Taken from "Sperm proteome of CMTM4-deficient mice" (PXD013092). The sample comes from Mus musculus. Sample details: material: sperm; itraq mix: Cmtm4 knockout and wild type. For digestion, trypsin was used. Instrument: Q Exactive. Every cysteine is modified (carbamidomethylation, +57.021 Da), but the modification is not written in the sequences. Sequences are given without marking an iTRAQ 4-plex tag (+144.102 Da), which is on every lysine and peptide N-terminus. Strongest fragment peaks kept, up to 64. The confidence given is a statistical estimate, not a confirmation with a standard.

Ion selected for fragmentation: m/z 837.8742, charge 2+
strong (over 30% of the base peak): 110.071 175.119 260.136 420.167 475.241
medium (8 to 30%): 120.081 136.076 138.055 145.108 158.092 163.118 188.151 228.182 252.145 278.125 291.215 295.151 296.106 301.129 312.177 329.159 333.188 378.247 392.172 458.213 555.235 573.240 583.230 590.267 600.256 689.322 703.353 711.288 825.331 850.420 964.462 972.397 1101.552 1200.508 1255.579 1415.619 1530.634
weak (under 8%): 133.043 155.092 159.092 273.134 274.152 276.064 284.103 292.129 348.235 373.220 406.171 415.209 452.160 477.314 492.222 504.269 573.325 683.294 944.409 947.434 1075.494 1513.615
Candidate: N[Deamidated]CYQNFLDYHR (very high, 99%)
PTMs: deamidation on N1
Explained intensity: 71%
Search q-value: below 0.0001
Protein: Cytochrome c oxidase subunit 6B2 (Cox6b2, Q80ZN9)
Location: 31-41
Protein's organism: Mus musculus
Observed mass: 1673.734 Da
Marked peaks: y1+ = 175.12; y2+ = 312.18; y3+ = 475.24; y4+ = 590.27; y5+ = 703.35; y6+ = 850.42; y7+ = 964.46; y9+ = 1255.58; y10+ = 1415.62; b1+ = 260.14; b2+ = 420.17; b3+ = 583.23; b4+ = 711.29; b5+ = 825.33; b6+ = 972.40; b8+ = 1200.51; y1-NH3+ = 158.09; y2-NH3+ = 295.15; y3-NH3+ = 458.21; y4-NH3+ = 573.24; y7-NH3+ = 947.43; y8-NH3+ = 1075.49; a2+ = 392.17; a3+ = 555.24; a4+ = 683.29; a6+ = 944.41; int YH-CO = 273.13; int YQ = 292.13; int YH = 301.13; int YQN = 406.17; int CYQ = 452.16; imm. H = 110.07; imm. F = 120.08; imm. C(cam) = 133.04; imm. Y = 136.08; cleaved tag = 145.11